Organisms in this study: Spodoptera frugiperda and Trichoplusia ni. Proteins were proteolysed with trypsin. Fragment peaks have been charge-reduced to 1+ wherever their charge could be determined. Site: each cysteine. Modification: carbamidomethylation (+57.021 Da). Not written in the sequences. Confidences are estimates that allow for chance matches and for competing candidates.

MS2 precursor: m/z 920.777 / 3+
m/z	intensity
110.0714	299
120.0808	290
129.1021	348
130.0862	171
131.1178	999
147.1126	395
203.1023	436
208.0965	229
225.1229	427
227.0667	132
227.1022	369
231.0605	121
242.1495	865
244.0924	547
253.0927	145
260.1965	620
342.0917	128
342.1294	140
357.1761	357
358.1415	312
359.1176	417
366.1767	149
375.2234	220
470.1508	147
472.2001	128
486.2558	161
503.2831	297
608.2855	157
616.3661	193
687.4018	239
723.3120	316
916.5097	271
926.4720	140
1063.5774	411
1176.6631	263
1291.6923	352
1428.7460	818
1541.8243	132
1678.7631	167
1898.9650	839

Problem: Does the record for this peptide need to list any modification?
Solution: Negative.

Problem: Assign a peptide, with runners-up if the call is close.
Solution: LQDDQFDPEMIHDIFTQAIQDLK, probability 99%

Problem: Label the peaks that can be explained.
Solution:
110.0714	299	Imm-H
120.0808	290	Imm-F
129.1021	348	y1-H2O
130.0862	171	y1-NH3
131.1178	999	n/a
147.1126	395	y1
203.1023	436	n/a
208.0965	229	n/a
225.1229	427	b2-NH3
227.0667	132	n/a
227.1022	369	internal PE
231.0605	121	internal DD
242.1495	865	b2
244.0924	547	internal QD
253.0927	145	internal HD
260.1965	620	y2
342.0917	128	n/a
342.1294	140	internal DPE
357.1761	357	b3
358.1415	312	internal PEM
359.1176	417	internal QDD
366.1767	149	internal IHD
375.2234	220	y3
470.1508	147	n/a
472.2001	128	b4
486.2558	161	y4-NH3
503.2831	297	y4
608.2855	157	internal PEMIH
616.3661	193	y5
687.4018	239	y6
723.3120	316	internal PEMIHD
916.5097	271	y8
926.4720	140	n/a
1063.5774	411	y9
1176.6631	263	y10
1291.6923	352	y11
1428.7460	818	y12
1541.8243	132	y13
1678.7631	167	n/a
1898.9650	839	y16

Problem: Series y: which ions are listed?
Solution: y1, y2, y3, y4, y5, y6, y8, y9, y10, y11, y12, y13 and y16.

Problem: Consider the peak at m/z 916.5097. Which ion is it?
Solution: The peak at m/z 916.5097 comes from y8, that is, the last 8 residues (TQAIQDLK), charge 1+.